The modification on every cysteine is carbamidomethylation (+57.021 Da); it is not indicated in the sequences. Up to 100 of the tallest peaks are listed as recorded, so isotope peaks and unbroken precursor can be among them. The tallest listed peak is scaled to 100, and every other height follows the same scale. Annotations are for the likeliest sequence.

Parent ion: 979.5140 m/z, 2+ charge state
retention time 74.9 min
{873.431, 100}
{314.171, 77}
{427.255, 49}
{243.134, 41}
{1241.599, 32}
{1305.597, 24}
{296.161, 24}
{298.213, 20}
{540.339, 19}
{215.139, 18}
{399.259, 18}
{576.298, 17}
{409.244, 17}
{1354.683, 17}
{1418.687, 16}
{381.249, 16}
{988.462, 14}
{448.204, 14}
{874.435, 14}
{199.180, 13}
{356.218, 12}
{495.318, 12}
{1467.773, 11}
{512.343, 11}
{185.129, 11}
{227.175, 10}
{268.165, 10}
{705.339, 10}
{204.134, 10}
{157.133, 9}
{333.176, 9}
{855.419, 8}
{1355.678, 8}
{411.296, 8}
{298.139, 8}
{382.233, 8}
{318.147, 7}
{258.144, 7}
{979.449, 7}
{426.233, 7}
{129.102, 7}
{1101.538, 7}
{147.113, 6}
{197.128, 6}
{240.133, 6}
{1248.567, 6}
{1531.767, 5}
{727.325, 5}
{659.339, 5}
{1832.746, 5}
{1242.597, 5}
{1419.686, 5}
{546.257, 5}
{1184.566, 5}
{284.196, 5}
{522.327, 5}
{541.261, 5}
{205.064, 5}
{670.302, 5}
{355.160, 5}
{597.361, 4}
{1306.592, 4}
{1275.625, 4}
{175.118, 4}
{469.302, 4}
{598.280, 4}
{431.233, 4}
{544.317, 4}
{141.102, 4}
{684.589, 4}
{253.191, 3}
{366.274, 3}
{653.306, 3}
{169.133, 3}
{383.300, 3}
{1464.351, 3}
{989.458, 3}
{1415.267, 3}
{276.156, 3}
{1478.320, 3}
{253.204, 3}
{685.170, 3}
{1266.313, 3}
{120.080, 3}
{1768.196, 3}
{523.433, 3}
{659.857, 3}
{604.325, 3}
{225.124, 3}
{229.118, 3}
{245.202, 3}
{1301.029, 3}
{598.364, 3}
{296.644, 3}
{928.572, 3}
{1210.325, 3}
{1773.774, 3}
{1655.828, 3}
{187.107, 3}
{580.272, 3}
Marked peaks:
m/z 157.133: internal LA-28
m/z 185.129: internal LA
m/z 187.107: y2-17
m/z 199.180: internal IL-28
m/z 204.134: y2
m/z 205.064: internal GM(+15.99)
m/z 215.139: a2
m/z 225.124: b2-18
m/z 227.175: internal IL
m/z 229.118: internal LD
m/z 240.133: internal EK-18
m/z 243.134: b2
m/z 258.144: internal EK
m/z 284.196: internal LLG
m/z 296.161: b3-18
m/z 298.139: internal PAE
m/z 298.213: internal LAI
m/z 314.171: b3
m/z 318.147: internal LGM(+15.99)
m/z 333.176: y3
m/z 399.259: a4
m/z 409.244: b4-18
m/z 411.296: internal LAIL
m/z 426.233: internal PAEK
m/z 427.255: b4
m/z 431.233: internal LLGM(+15.99)
m/z 448.204: y4
m/z 512.343: a5
m/z 522.327: b5-18
m/z 540.339: b5
m/z 541.261: internal PAEKD
m/z 576.298: y5
m/z 653.306: y12^2+
m/z 670.302: internal PAEKDE
m/z 705.339: y6
m/z 855.419: y8-18
m/z 873.431: y8
m/z 874.435: y8 13C
m/z 988.462: y9
m/z 989.458: y9 13C
m/z 1101.538: y10
m/z 1241.599: y12-64
m/z 1242.597: y12-64 13C
m/z 1248.567: y11
m/z 1305.597: y12
m/z 1306.592: y12 13C
m/z 1354.683: y13-64
m/z 1355.678: y13-64 13C
m/z 1418.687: y13
m/z 1419.686: y13 13C
m/z 1467.773: y14-64
m/z 1531.767: y14
Peptide call: ELAILLGM(+15.99)LDPAEKDEKG
Estimated probability: 0.99
Runners-up: -
Mods: oxidation on M8; Formula: C85H144N20O30S; Precursor error: +2.9 ppm; Explained intensity: 77%; Cleavages seen: 14 of 17; Source protein: Peroxiredoxin-6 (PRDX6, P30041); Position in protein: 109-126; Residues the ladder does not order: E1-L2, P11-A12, K17-G18

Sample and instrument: This sample is of Homo sapiens origin. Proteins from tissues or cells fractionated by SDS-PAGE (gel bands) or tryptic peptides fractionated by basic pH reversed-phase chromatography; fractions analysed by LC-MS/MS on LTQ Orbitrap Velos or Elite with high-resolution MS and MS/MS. Conditions of this sample: clinical group: histologically normal; time: adult; material: frontal cortex; extract: SDS-PAGE gel protein fractionation; method: gel fractionation, LTQ Orbitrap Elite; fraction: 21. Fragment ions were generated by HCD.